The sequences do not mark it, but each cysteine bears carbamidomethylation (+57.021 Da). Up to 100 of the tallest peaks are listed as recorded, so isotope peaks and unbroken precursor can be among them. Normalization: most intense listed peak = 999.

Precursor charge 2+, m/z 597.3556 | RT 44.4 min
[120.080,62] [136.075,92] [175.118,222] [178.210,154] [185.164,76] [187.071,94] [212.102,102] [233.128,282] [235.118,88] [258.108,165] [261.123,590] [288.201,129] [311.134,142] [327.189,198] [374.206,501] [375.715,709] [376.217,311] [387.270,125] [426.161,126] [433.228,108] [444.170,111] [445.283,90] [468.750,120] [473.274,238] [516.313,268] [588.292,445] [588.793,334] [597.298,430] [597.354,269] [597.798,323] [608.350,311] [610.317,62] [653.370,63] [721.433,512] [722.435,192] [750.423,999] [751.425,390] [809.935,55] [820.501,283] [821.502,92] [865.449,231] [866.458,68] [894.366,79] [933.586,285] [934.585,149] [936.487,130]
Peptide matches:
#1 [Delta:H(2)C(2)]-YALVIYAAKR 85%
#2 anything else 15%
Modified residues: an acetaldehyde adduct on the N-terminus | Calculated mass: 1192.6968 Da | Intensity explained: 38% | Bond coverage: 6 of 9 | Source protein: DNA-directed RNA polymerase subunit omega (rpoZ, A0QWT1) | Protein positions: 48-57 | Residues the ladder does not order: Y1-A2, A7-K9
Assignments:
| m/z | ion |
|---|---|
| 261.123 | b2 |
| 721.433 | y6 |
| 374.206 | b3 |
| 608.350 | y5 |
| 933.586 | y8 |
| 820.501 | y7 |
| 233.128 | a2 |
| 597.354 | parent++ |
| 473.274 | b4 |
| 175.118 | y1 |
| 722.435 | y6 M+1 |
| 934.585 | y8 M+1 |
| 136.075 | imm(Y) |
| 821.502 | y7 M+1 |
| 445.283 | y4 |

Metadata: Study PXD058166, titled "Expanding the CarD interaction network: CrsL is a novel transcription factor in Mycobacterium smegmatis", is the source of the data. The sample was prepared from Mycolicibacterium smegmatis. The sample: material: cells; genotype: CarD-FLAG; treatment: anhydrotetracycline induction; dose: 1 ng/mL anhydrotetracycline; time: stationary phase (24 h); medium: Middlebrook 7H9 with 0.2% glycerol and 0.05% Tween 80; extract: anti-FLAG immunoprecipitation eluate. The digest was prepared with trypsin. Instrument: Orbitrap Fusion Lumos (fragmentation by HCD).